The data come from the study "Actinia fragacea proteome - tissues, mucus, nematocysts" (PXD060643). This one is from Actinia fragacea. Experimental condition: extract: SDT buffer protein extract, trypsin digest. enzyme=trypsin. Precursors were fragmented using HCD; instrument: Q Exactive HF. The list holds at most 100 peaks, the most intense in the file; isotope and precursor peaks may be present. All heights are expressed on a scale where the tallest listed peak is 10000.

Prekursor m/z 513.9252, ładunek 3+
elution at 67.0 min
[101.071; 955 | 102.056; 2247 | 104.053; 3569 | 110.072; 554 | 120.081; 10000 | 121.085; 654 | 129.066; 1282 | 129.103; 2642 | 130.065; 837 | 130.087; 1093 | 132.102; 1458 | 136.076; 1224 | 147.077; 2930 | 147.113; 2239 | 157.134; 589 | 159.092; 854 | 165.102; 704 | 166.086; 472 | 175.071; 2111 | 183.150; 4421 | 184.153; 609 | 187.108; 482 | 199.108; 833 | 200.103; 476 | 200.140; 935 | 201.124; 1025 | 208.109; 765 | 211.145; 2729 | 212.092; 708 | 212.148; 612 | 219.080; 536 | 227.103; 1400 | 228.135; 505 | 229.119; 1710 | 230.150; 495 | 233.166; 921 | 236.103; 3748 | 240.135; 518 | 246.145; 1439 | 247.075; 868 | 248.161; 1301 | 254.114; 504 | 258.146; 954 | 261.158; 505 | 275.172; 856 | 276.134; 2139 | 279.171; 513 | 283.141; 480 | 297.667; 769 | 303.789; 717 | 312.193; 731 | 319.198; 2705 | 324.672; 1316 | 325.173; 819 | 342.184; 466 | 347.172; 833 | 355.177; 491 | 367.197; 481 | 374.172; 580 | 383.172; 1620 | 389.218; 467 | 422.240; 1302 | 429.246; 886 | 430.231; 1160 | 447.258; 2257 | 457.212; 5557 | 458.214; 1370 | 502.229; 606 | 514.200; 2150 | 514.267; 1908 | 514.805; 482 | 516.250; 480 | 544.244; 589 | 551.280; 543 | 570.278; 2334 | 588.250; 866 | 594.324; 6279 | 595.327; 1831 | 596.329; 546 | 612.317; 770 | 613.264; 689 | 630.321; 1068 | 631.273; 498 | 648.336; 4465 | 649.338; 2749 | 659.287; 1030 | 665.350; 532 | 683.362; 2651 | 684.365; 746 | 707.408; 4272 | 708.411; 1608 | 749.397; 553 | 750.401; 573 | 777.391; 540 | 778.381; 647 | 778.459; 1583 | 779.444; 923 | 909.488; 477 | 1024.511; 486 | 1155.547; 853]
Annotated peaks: 147.113 = y1+ | 248.161 = y2+ | 319.198 = y3+ | 447.258 = y4+ | 594.324 = y5+ | 297.667 = y5++ | 707.408 = y6+ | 909.488 = y8+ | 1024.511 = y9+ | 1155.547 = y10+ | 175.071 = b2+ | 516.250 = b5+ | 631.273 = b6+ | 129.103 = y1-H2O+ | 130.087 = y1-NH3+ | 230.150 = y2-H2O+ | 429.246 = y4-H2O+ | 430.231 = y4-NH3+ | 254.114 = b3-H2O+ | 367.197 = b4-H2O+ | 613.264 = b6-H2O+ | 147.077 = a2+ | 342.184 = int. PIM | 347.172 = int. FQA | 389.218 = int. LFQ | 457.212 = int. PIMD | 588.250 = int. PIMDM | 659.287 = int. PIMDMA | 101.071 = imm. Q | 104.053 = imm. M | 120.081 = imm. F | 121.085 = imm. F M+1 | 458.214 = int. PIMD M+1 | 595.327 = y5+ M+1 | 596.329 = y5+ M+2 | 708.411 = y6+ M+1
Interpretation: SSPIMDMALFQATK (confident)
PTMs: none | Calculated mass: 1538.7473 Da | Precursor error: +4.2 ppm | Cleavages seen: 10 of 13 | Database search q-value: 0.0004 | Protein match: Glutamate carboxypeptidase 2-like (LOC116309041, A0A6P8J6K6) | Observed mass: 1538.754 Da | Order not shown by the fragments: P3-I4, M7-A8